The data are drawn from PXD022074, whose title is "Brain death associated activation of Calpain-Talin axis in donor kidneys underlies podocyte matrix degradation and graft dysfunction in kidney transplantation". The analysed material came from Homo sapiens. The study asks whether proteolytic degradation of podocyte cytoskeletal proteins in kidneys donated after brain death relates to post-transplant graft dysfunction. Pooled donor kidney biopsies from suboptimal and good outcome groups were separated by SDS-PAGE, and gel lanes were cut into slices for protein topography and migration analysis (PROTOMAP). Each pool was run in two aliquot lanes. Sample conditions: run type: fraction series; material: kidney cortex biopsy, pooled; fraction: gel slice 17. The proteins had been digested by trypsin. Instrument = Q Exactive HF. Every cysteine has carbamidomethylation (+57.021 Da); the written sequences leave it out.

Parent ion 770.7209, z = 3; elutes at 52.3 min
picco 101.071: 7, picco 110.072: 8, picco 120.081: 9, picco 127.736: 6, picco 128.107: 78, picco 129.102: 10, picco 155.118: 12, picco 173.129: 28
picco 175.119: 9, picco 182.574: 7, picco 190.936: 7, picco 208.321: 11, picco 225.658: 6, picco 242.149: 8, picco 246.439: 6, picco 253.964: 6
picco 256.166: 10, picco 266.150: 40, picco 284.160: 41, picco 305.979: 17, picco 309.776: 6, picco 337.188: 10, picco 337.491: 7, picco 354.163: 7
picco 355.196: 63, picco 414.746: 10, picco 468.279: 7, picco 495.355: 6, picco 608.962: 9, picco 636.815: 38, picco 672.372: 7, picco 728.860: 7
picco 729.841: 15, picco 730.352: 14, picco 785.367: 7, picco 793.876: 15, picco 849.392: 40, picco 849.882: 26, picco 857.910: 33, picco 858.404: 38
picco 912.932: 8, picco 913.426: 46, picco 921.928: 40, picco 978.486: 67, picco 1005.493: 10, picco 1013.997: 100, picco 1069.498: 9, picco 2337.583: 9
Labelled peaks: y1+ +R (175.119); y6+ (672.372); y7++ +R (414.746); y11++ (636.815); y13++ +AD (729.841); y14++ +Q (793.876); y15++ +Q (857.910); y16++ +Q (921.928); y17++ +L (978.486); y18++ +A (1013.997); b2+ +[Acetyl]-IQ (284.160); b3+ +A (355.196); b4+ +L (468.279); y14-NH3++ (785.367); y15-NH3++ (849.392); y16-H2O++ (912.932); y16-NH3++ (913.426); y18-NH3++ (1005.493); y19-NH3++ (1069.498); b2-H2O+ (266.150); b3-H2O+ (337.188); a1+ (128.107); a2+ (256.166); int LQ (242.149); imm(Q) (101.071); y15++ 13C (858.404)
Peptide candidates:
#1 [Acetyl]-IQALQQQADEAEDRAQGLQR [fair, 80%]
Measured neutral mass: 2309.141 Da